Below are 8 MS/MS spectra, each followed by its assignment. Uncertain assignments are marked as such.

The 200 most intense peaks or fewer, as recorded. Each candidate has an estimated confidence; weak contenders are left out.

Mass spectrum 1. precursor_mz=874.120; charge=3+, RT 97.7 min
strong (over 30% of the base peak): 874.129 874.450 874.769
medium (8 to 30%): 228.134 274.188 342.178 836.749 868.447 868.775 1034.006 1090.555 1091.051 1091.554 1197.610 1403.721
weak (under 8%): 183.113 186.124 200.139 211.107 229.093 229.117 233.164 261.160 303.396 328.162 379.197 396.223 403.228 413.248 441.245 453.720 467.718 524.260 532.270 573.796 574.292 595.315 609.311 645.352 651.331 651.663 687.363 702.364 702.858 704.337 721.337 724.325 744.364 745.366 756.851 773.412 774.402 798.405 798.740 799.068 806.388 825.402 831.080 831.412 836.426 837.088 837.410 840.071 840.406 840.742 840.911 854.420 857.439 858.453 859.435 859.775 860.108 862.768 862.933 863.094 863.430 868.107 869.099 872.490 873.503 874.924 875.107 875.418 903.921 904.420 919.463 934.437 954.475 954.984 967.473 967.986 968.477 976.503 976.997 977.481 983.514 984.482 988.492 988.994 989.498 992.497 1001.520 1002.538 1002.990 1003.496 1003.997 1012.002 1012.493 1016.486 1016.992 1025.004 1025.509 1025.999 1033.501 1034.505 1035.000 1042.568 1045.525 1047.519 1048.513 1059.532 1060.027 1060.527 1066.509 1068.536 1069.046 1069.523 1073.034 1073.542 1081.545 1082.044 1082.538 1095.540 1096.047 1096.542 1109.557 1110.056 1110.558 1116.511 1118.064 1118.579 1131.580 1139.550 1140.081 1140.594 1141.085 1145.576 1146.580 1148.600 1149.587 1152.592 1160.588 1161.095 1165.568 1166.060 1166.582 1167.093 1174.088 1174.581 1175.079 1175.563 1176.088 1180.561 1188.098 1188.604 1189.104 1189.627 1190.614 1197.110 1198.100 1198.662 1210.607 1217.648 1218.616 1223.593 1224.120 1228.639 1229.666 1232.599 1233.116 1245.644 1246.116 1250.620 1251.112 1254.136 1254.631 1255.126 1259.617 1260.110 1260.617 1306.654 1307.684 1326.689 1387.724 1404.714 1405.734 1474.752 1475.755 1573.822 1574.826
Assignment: INNVIDNLIVAPGTFEVQIEEVR and a potassium ion in place of a proton (+37.956 Da), position not fixed by the fragments (90%)
Taxon: Homo sapiens
Matched peaks: 200.139 [a2]; 211.107 [b2-NH3]; 228.134 [b2]; 229.093 [NN internal]; 229.117 [EV internal]; 274.188 [y2]; 328.162 [NNV internal]; 342.178 [b3]; 403.228 [y3]; 413.248 [a4]; 441.245 [b4]; 532.270 [y4]; 645.352 [y5]; 702.364 [y12^2]; 773.412 [y6]; 798.405 [y21^3]; 798.740 [y21^3+i]; 799.068 [y21^3+2i]; 836.426 [y22^3]; 868.107 [precursor-H2O^3]; 868.447 [precursor-NH3^3]; 868.775 [precursor-NH3^3+i]; 872.490 [y7]; 934.437 [b8]; 983.514 [y8-H2O]; 984.482 [y8-NH3]; 1001.520 [y8]; 1025.004 [y18-H2O^2]; 1025.509 [y18-NH3^2]; 1034.006 [y18^2]; 1034.505 [y18^2+i]; 1035.000 [y18^2+2i]; 1047.519 [b9]; 1048.513 [b9+i]; 1081.545 [y19-H2O^2]; 1082.044 [y19-H2O^2+i]; 1082.538 [y19-H2O^2+2i]; 1090.555 [y19^2]; 1091.051 [y19^2+i]; 1091.554 [y19^2+2i]; 1131.580 [y9-NH3]; 1140.081 [y20^2]; 1146.580 [b10]; 1148.600 [y9]; 1188.098 [y21-H2O^2]; 1188.604 [y21-NH3^2]; 1189.104 [y21-NH3^2+i]; 1189.627 [a11]; 1197.110 [y21^2]; 1197.610 [y21^2+i]; 1217.648 [b11]; 1232.599 [y10-NH3]; 1254.136 [y22^2]; 1254.631 [y22^2+i]; 1255.126 [y22^2+2i]; 1306.654 [y11]; 1403.721 [y12]; 1404.714 [y12+i]; 1474.752 [y13]; 1475.755 [y13+i]; 1573.822 [y14]; 1574.826 [y14+i]

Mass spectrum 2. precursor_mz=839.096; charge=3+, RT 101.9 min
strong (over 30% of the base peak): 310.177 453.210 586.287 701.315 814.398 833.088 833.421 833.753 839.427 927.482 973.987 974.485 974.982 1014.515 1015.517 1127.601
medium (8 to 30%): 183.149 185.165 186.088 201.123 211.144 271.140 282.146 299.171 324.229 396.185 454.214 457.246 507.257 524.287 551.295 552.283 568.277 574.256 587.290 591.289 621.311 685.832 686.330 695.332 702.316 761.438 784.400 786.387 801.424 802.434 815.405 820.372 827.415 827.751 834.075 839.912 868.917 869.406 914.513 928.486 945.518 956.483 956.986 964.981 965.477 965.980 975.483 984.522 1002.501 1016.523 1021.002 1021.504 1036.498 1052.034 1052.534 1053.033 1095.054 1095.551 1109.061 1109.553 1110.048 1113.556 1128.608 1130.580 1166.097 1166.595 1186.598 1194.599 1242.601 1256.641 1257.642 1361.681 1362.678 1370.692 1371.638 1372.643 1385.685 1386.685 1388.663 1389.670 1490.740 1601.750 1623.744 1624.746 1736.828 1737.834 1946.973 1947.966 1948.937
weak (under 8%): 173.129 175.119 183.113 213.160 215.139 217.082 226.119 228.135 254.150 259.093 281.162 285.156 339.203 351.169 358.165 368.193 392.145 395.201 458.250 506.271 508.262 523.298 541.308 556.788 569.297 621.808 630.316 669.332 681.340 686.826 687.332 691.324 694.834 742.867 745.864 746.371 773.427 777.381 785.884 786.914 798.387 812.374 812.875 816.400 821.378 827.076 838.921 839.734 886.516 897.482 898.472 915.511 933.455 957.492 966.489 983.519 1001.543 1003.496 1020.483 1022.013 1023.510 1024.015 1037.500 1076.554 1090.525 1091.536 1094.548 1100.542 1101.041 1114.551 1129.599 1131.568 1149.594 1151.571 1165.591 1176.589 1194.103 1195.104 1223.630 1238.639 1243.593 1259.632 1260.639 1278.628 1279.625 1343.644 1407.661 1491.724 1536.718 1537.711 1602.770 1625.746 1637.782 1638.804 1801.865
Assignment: QGLNGVPILSEEELSLLDEFYK with a sodium ion in place of a proton (+21.982 Da); the site is not settled (90%)
Taxon: Homo sapiens
Matched peaks: 173.129 [LS-CO internal]; 183.113 [LS-H2O internal]; 183.149 [PI-CO internal]; 186.088 [b2]; 201.123 [LS internal]; 211.144 [PI internal]; 228.135 [LN internal]; 254.150 [GVP internal]; 259.093 [EE internal]; 271.140 [NGV internal]; 281.162 [b3-H2O]; 282.146 [b3-NH3]; 285.156 [GLN internal]; 299.171 [b3]; 310.177 [y2]; 324.229 [PIL internal]; 368.193 [NGVP internal]; 392.145 [DEF internal]; 395.201 [b4-H2O]; 396.185 [b4-NH3]; 453.210 [b5-NH3]; 454.214 [b5-NH3+i]; 457.246 [y3]; 458.250 [y3+i]; 551.295 [b6-H2O]; 552.283 [b6-NH3]; 568.277 [y4-H2O]; 586.287 [y4]; 587.290 [y4+i]; 691.324 [PILSE(na)E internal]; 701.315 [y5]; 702.316 [y5+i]; 761.438 [b8-H2O]; 812.374 [y13^2]; 812.875 [y13^2+i]; 814.398 [y6]; 815.405 [y6+i]; 833.088 [precursor-H2O^3]; 833.421 [precursor-NH3^3]; 833.753 [precursor-NH3^3+i]; 868.917 [y14^2]; 927.482 [y7]; 928.486 [y7+i]; 964.981 [y16-H2O^2]; 965.477 [y16-NH3^2]; 965.980 [y16-NH3^2+i]; 966.489 [y16-NH3^2+2i]; 973.987 [y16^2]; 974.485 [y16^2+i]; 974.982 [y16^2+2i]; 975.483 [y16^2+3i]; 1014.515 [y8]; 1015.517 [y8+i]; 1016.523 [y8+2i]; 1023.510 [y17^2]; 1024.015 [y17^2+i]; 1052.034 [y18^2]; 1052.534 [y18^2+i]; 1053.033 [y18^2+2i]; 1100.542 [y19-NH3^2]; 1101.041 [y19-NH3^2+i]; 1109.061 [y19^2]; 1113.556 [b11-NH3]; 1114.551 [b11-NH3+i]; 1127.601 [y9]; 1128.608 [y9+i]; 1130.580 [b11]; 1165.591 [y20^2]; 1166.097 [y20^2+i]; 1166.595 [y20^2+2i]; 1194.103 [y21^2]; 1194.599 [y21^2+i]; 1195.104 [y21^2+2i]; 1238.639 [y10-H2O]; 1242.601 [b12-NH3]; 1256.641 [y10]; 1257.642 [y10+i]; 1259.632 [b12]; 1260.639 [b12+i]; 1371.638 [b13-NH3]; 1372.643 [b13-NH3+i]; 1385.685 [y11]; 1386.685 [y11+i]; 1388.663 [b13]; 1389.670 [b13+i]; 1536.718 [y12]; 1537.711 [y12+i]; 1623.744 [y13]; 1624.746 [y13+i]; 1625.746 [y13+2i]; 1736.828 [y14]; 1737.834 [y14+i]; 1946.973 [y16]; 1947.966 [y16+i]

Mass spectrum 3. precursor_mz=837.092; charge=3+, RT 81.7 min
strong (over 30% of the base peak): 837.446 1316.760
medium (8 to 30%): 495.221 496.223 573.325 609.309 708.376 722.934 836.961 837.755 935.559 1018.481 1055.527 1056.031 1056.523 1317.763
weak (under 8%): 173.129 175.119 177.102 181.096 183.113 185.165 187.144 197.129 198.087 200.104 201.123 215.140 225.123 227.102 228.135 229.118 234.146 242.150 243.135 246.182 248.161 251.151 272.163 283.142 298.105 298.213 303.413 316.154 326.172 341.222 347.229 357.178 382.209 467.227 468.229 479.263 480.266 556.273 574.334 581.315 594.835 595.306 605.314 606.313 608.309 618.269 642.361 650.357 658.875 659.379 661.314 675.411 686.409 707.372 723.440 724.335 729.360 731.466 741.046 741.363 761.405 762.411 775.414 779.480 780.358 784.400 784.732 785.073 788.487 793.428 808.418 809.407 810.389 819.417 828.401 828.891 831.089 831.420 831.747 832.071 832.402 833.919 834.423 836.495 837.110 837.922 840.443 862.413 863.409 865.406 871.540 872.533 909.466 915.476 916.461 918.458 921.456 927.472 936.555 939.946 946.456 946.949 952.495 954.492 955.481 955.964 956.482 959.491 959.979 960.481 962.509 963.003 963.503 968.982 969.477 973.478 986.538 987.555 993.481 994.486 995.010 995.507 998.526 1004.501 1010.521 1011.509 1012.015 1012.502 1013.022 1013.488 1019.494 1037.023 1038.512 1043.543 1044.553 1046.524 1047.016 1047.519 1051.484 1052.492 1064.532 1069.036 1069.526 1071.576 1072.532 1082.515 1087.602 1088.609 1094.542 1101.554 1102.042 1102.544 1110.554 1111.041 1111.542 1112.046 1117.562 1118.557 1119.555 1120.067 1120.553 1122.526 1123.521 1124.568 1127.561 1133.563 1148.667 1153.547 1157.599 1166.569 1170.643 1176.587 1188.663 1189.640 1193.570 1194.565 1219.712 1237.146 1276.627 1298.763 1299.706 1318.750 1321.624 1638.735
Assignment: SALQSINEWAAQTTDGKLPEVTK, carrying a sodium ion in place of a proton (+21.982 Da) at an undetermined site (90%)
Taxon: Homo sapiens
Matched peaks: 248.161 [y2]; 272.163 [b3]; 326.172 [PEV internal]; 347.229 [y3]; 382.209 [b4-H2O]; 573.325 [y5]; 594.835 [y11^2]; 650.357 [y12-NH3^2]; 686.409 [y6]; 784.400 [y21^3]; 784.732 [y21^3+i]; 785.073 [y21^3+2i]; 831.089 [precursor-H2O^3]; 831.420 [precursor-NH3^3]; 831.747 [precursor-NH3^3+i]; 865.406 [b8]; 871.540 [y8]; 946.456 [y17-H2O^2]; 946.949 [y17-H2O^2+i]; 955.481 [y17^2]; 959.979 [b18-H2O^2]; 960.481 [b18-H2O^2+i]; 968.982 [b18^2]; 969.477 [b18^2+i]; 986.538 [y9]; 1046.524 [y19-H2O^2]; 1047.016 [y19-H2O^2+i]; 1047.519 [y19-H2O^2+2i]; 1051.484 [b9]; 1052.492 [b9+i]; 1055.527 [y19^2]; 1056.031 [y19^2+i]; 1056.523 [y19^2+2i]; 1087.602 [y10]; 1088.609 [y10+i]; 1110.554 [y20-H2O^2]; 1111.041 [y20-NH3^2]; 1111.542 [y20-NH3^2+i]; 1112.046 [y20-NH3^2+2i]; 1119.555 [y20^2]; 1122.526 [b10]; 1123.521 [b10+i]; 1170.643 [y11-H2O]; 1188.663 [y11]; 1193.570 [b11]; 1194.565 [b11+i]; 1299.706 [y12-NH3]; 1321.624 [b12]; 1638.735 [b15]

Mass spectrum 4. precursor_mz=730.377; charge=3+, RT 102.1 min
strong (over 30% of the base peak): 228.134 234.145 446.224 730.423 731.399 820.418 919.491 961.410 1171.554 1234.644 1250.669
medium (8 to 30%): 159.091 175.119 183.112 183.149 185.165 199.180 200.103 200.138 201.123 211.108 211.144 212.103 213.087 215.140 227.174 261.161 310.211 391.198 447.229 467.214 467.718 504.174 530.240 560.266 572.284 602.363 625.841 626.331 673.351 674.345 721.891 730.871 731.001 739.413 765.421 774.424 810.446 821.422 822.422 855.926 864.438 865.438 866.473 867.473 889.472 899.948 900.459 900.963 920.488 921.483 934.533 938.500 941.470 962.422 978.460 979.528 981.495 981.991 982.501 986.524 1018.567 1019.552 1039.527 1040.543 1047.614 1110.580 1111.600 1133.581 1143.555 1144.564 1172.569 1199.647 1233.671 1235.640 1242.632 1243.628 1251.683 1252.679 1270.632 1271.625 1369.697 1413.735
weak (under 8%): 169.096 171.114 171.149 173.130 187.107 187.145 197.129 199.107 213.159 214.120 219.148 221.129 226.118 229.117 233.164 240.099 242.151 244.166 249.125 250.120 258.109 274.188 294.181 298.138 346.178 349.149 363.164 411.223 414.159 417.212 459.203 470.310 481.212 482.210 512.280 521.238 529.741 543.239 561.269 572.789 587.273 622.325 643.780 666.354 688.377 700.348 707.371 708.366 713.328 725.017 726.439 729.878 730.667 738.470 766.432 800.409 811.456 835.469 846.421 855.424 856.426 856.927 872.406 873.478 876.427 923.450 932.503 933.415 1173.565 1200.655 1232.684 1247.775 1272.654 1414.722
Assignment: not identified

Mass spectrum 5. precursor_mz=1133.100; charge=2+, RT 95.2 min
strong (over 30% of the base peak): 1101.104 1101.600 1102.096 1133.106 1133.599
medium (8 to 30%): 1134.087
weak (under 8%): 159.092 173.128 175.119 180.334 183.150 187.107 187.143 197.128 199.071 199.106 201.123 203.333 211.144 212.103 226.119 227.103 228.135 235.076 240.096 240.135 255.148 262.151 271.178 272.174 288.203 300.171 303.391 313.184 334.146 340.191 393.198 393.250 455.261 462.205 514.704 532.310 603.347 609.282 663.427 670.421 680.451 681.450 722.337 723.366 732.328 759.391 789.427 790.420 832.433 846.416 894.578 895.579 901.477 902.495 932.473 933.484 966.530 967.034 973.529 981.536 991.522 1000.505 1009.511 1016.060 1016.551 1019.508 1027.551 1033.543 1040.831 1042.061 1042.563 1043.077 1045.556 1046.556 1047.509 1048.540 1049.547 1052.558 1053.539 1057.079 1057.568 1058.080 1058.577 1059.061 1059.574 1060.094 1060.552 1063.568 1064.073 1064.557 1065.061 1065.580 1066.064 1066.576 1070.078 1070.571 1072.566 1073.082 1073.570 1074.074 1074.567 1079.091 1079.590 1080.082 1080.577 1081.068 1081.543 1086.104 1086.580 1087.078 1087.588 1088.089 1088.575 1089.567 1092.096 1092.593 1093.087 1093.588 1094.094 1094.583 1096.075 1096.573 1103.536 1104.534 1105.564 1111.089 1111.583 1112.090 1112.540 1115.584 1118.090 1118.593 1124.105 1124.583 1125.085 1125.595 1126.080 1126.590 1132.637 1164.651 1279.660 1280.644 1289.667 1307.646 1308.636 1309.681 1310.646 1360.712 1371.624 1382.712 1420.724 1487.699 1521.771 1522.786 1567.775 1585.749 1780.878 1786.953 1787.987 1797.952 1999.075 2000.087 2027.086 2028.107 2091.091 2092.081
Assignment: M(ox)SVQPTVSLGGFEITPPVVLR plus a sodium ion in place of a proton (+21.982 Da), site not determined (40%)
Matched peaks: 175.119 [y1]; 235.076 [b2]; 271.178 [y2-NH3]; 288.203 [y2]; 334.146 [b3]; 462.205 [b4]; 663.427 [y6-NH3]; 680.451 [y6]; 681.450 [y6+i]; 846.416 [b8]; 894.578 [y8]; 895.579 [y8+i]; 902.495 [y17^2]; 966.530 [y18^2]; 967.034 [y18^2+i]; 1016.060 [y19^2]; 1059.574 [y20^2]; 1101.104 [precursor-CH4SO^2]; 1101.600 [precursor-CH4SO^2+i]; 1102.096 [precursor-CH4SO^2+2i]; 1124.105 [precursor-H2O^2]; 1124.583 [precursor-NH3^2]; 1125.085 [precursor-NH3^2+i]; 1125.595 [precursor-NH3^2+2i]; 1133.106 [precursor^2]; 1133.599 [precursor^2+i]; 1289.667 [y12-NH3]; 1371.624 [b13]; 1567.775 [b15-H2O]; 1585.749 [b15]; 1786.953 [y17-NH3]; 2027.086 [b20-CH4SO]; 2091.091 [b20]; 2092.081 [b20+i]

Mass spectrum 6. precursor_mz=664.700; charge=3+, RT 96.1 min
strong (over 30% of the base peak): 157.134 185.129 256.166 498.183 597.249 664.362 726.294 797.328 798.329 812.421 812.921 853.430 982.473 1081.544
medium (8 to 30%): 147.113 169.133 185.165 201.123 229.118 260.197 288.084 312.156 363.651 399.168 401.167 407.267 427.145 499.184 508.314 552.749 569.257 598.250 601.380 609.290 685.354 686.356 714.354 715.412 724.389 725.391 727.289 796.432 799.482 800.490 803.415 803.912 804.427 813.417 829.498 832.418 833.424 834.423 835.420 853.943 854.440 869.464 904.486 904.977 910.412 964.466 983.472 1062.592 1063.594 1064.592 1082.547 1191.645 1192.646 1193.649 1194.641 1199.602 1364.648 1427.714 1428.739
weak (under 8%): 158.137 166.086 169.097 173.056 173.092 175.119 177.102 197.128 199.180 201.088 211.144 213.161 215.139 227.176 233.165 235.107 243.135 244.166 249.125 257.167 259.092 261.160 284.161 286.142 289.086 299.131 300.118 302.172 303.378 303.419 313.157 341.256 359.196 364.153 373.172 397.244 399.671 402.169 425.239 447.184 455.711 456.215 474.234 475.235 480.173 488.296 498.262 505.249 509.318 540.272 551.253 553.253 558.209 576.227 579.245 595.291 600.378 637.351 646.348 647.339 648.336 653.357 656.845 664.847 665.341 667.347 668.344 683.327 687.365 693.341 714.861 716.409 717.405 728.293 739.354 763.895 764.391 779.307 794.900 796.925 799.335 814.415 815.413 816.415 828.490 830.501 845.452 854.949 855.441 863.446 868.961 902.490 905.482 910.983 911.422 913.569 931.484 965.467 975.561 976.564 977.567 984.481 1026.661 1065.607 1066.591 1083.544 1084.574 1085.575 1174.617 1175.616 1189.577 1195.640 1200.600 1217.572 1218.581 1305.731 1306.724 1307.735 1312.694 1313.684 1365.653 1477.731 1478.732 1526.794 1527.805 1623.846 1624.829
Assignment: AIAIPVDLDSQVNNLFLK with a sodium ion in place of a proton (+21.982 Da); the site is not settled (90%)
Taxon: Homo sapiens
Matched peaks: 147.113 [y1]; 157.134 [a2]; 158.137 [a2+i]; 185.129 [b2]; 256.166 [b3]; 257.167 [b3+i]; 260.197 [y2]; 312.156 [PVD internal]; 313.157 [PVD internal+i]; 407.267 [y3]; 425.239 [IPVD internal]; 656.845 [y11^2]; 714.354 [y12^2]; 714.861 [y12^2+i]; 763.895 [y13^2]; 764.391 [y13^2+i]; 803.415 [y14-H2O^2]; 803.912 [y14-NH3^2]; 812.421 [y14^2]; 812.921 [y14^2+i]; 813.417 [y14^2+2i]; 868.961 [y15^2]; 869.464 [y15^2+i]; 904.486 [y16^2]; 975.561 [y8]; 1062.592 [y9]; 1199.602 [y10]; 1200.600 [y10+i]; 1312.694 [y11]; 1427.714 [y12]; 1526.794 [y13]; 1527.805 [y13+i]; 1623.846 [y14]

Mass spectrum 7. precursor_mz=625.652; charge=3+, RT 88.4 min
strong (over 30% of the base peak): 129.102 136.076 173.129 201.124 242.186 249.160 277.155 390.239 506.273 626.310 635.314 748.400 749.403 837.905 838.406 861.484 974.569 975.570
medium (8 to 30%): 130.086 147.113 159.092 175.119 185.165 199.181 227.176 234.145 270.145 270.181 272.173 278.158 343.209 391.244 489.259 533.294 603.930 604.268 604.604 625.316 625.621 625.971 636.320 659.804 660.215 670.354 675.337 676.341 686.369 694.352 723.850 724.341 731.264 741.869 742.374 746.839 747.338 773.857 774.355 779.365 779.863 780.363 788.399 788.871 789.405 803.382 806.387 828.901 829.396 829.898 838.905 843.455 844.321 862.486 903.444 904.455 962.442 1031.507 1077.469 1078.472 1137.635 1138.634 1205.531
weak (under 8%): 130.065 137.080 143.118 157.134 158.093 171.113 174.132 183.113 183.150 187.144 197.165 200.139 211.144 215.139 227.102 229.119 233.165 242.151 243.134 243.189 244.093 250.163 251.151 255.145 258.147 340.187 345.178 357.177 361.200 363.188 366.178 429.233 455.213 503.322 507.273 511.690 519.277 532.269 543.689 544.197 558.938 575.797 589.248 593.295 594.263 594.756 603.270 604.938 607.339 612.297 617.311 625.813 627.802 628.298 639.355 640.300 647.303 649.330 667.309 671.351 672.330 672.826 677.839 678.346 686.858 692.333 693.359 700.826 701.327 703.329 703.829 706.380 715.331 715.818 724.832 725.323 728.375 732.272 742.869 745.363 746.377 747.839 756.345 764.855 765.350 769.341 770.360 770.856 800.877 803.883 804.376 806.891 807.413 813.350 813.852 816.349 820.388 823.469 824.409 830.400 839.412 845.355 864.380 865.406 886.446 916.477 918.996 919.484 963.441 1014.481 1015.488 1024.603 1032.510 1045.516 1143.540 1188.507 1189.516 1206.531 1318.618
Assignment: SLVEIIEHGLVDEQQK plus a potassium ion in place of a proton (+37.956 Da), site not determined (40%)
Matched peaks: 129.102 [y1-H2O]; 130.086 [y1-NH3]; 147.113 [y1]; 173.129 [a2]; 174.132 [a2+i]; 183.113 [b2-H2O]; 201.124 [b2]; 258.147 [y2-NH3]; 429.233 [b4]; 532.269 [y4]; 558.938 [y14^3]; 647.303 [y5]; 667.309 [y11^2]; 672.330 [b12^2]; 672.826 [b12^2+i]; 715.331 [y12-NH3^2]; 723.850 [y12^2]; 746.377 [y6]; 779.365 [y13-H2O^2]; 779.863 [y13-H2O^2+i]; 780.363 [y13-H2O^2+2i]; 800.877 [b14^2]; 828.901 [y14-H2O^2]; 829.396 [y14-NH3^2]; 829.898 [y14-NH3^2+i]; 830.400 [y14-NH3^2+2i]; 837.905 [y14^2]; 838.406 [y14^2+i]; 838.905 [y14^2+2i]; 839.412 [y14^2+3i]; 916.477 [y8]

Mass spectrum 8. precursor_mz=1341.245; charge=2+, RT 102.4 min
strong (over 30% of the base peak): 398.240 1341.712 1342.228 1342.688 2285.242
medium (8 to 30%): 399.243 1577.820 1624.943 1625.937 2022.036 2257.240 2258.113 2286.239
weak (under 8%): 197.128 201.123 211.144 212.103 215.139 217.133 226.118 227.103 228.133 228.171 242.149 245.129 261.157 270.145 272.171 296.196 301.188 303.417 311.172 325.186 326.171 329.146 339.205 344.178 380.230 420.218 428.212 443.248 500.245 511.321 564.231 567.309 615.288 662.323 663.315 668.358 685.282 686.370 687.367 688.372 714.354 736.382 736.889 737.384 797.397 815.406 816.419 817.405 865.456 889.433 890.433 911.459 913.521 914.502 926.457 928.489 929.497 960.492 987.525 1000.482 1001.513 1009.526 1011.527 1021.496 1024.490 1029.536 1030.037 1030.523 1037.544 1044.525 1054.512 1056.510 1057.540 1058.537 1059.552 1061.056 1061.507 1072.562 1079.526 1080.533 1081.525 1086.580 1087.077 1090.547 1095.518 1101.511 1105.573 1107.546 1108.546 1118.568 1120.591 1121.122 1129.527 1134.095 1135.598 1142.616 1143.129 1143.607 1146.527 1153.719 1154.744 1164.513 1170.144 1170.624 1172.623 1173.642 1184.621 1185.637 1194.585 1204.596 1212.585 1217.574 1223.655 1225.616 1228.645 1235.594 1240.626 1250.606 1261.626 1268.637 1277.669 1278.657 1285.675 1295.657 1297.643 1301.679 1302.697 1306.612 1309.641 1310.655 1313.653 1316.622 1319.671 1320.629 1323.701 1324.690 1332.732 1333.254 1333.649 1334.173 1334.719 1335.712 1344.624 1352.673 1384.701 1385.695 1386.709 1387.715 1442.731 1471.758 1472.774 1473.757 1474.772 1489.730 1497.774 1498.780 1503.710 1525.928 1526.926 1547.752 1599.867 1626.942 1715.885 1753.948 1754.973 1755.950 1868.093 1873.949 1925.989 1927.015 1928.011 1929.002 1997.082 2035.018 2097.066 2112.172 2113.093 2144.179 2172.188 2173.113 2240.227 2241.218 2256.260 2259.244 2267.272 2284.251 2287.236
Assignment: LTEVKDELEPLLELVEQGIIPPGK + a sodium ion in place of a proton (+21.982 Da) (site open) (40%)
Matched peaks: 197.128 [b2-H2O]; 215.139 [b2]; 301.188 [y3]; 326.171 [b3-H2O]; 344.178 [b3]; 380.230 [y4-H2O]; 398.240 [y4]; 399.243 [y4+i]; 428.212 [EQGI internal]; 443.248 [b4]; 511.321 [y5]; 668.358 [b6-H2O]; 686.370 [b6]; 687.367 [b6+i]; 797.397 [b7-H2O]; 815.406 [b7]; 911.459 [b8-NH3]; 928.489 [b8]; 929.497 [b8+i]; 1029.536 [b18^2]; 1057.540 [b9]; 1058.537 [b9+i]; 1134.095 [b20-NH3^2]; 1142.616 [b20^2]; 1301.679 [y12]; 1332.732 [precursor-NH3^2]; 1624.943 [y15]; 1753.948 [y16]; 2284.251 [b20]

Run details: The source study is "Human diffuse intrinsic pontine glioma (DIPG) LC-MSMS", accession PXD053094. Organism of origin: Homo sapiens. The study examines how H3.3K27M oncohistones drive CREB5/ID1 expression to sustain stem-like states in diffuse intrinsic pontine glioma cells, and how CREB5 cooperates with BRG1. Flag-tag immunoprecipitation coupled with mass spectrometry was used to identify interaction partners of a Flag-tagged bait, compared with an empty-vector control. Whole-cell lysates of DIPG cells immunoprecipitated with anti-Flag affinity gel, eluates run on SDS-PAGE, Coomassie-stained bands excised, in-gel digested and analysed by LC-MS/MS on a Q Exactive HF; database search against human UniProt at 1% FDR. Recorded for this sample: material: anti-Flag immunoprecipitate from whole-cell lysate; extract: Flag affinity pull-down, SDS-PAGE gel bands. The digesting enzyme was trypsin. Spectra were recorded on Q Exactive HF using HCD fragmentation.